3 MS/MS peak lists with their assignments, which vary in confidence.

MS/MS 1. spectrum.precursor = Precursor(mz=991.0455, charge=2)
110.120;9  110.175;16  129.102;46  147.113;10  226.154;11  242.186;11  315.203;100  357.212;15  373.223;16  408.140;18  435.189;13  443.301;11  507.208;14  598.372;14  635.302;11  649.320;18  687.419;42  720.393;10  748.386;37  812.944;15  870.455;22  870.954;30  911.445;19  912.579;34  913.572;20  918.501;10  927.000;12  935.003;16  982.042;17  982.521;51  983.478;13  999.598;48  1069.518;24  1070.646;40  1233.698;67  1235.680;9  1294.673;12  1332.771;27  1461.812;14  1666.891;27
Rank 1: IKDYEVYASPKPFKPAK
Probability: 0.98
Modified residues: none
Elemental formula: C95H145N21O25
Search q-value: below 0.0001
Protein's organism: Akkermansia muciniphila
Precursor neutral mass: 1980.076 Da
Order not shown by the fragments: I1-K2, P10-K11, P12-F13, P15-A16
Matched peaks: y1-H2O (129.102), y1 (147.113), internal PK (226.154), b2 (242.186), y3 (315.203), b3 (357.212), internal KPF (373.223), internal DYE (408.140), y4 (443.301), internal DYEV (507.208), internal PKPFK (598.372), b5 (649.320), y6 (687.419), a6 (720.393), b6 (748.386), y14²⁺ (812.944), y15²⁺ (870.455), y15²⁺ 13C (870.954), b7 (911.445), precursor-H2O²⁺ (982.042), precursor-NH3²⁺ (982.521), y9 (999.598), b9 (1069.518), y10 (1070.646), y11 (1233.698), b11 (1294.673), y12 (1332.771), y13 (1461.812), b14 (1666.891)

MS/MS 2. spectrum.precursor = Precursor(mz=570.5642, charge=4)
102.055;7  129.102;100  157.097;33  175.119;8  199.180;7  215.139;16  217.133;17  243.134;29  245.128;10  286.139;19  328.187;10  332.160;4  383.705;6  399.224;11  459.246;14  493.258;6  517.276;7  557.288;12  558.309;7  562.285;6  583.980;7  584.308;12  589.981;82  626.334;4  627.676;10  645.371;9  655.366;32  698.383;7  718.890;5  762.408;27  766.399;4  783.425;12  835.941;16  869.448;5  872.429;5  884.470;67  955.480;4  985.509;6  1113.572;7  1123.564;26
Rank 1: GVELIPFSGKKPAGDQPVFHR
Probability: 0.50
Next best: GVELLPFSGKKPAGDQPVFHR - 0.50
These differ only by I and L, which have the same mass.
Precursor neutral mass: 2278.228 Da
Matched peaks (first sequence): imm. E (102.055), a2 (129.102), b2 (157.097), y1 (175.119), internal EL-CO (215.139), internal PF-CO (217.133), internal EL (243.134), internal PF (245.128), b3 (286.139), y5²⁺ (328.187), internal PFS (332.160), y6-NH3²⁺ (383.705), b4 (399.224), y3 (459.246), internal PFSGK (517.276), y4 (558.309), y10²⁺ (562.285), y16³⁺ (589.981), y11²⁺ (626.334), y17³⁺ (627.676), internal PFSGKK (645.371), y5 (655.366), y13²⁺ (718.890), y14²⁺ (762.408), y6-NH3 (766.399), y6 (783.425), y15²⁺ (835.941), y16²⁺ (884.470), y8 (955.480), y10 (1123.564)

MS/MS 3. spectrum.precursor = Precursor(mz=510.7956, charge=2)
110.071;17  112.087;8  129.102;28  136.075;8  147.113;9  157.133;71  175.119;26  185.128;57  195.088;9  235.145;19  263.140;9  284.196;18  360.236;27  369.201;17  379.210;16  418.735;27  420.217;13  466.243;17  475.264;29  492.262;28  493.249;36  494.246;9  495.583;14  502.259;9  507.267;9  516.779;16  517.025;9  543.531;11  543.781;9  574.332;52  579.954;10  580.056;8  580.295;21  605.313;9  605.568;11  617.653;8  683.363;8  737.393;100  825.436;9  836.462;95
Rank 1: AIVYVDGKR
Probability: 0.99
Modified residues: none
Elemental formula: C46H77N13O13
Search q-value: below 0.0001
Protein's organism: Akkermansia muciniphila
Precursor neutral mass: 1019.577 Da
Order not shown by the fragments: A1-I2, G7-K8
Matched peaks: imm. R-NH3 (112.087), imm. Y (136.075), a2 (157.133), y1 (175.119), b2 (185.128), internal VY-CO (235.145), internal VY (263.140), b3 (284.196), y3 (360.236), y6²⁺ (369.201), y7²⁺ (418.735), y4 (475.264), y5 (574.332), y6 (737.393), y7 (836.462)

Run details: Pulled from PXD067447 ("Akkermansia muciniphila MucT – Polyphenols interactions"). The sample originates from Akkermansia muciniphila ATCC BAA-835. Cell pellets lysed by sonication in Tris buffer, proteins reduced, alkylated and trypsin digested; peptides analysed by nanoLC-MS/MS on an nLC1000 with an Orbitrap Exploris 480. The sample: strain: MucT (ATCC BAA-835); material: cells; medium: basal medium; treatment: vehicle control; time: 12 h. Protein cleavage by trypsin. Peptides were fragmented with HCD and the spectra were recorded on Orbitrap Exploris 480.